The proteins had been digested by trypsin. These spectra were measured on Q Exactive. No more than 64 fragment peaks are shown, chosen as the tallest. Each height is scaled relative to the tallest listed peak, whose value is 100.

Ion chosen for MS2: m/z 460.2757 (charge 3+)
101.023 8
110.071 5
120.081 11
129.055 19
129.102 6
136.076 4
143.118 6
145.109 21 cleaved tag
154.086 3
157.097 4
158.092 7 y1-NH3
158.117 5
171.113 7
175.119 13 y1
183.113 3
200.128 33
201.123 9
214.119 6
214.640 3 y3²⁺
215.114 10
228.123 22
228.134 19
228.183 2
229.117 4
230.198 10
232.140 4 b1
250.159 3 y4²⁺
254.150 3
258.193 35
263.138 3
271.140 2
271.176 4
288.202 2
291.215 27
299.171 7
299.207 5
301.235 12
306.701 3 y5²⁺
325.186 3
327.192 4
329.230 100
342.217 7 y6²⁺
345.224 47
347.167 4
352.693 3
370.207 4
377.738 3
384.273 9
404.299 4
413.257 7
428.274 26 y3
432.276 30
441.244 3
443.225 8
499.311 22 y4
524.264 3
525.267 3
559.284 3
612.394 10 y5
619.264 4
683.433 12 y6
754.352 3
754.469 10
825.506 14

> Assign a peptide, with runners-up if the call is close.
[+144.1021]-SPGGPRALAPRR, confident, 99%

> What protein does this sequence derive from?
Uncharacterized protein (Q8CD06), residues 63 to 74.

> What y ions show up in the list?
y1, y3, y4, y5 and y6.

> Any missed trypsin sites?
Uncut after R6 and R11; total 2.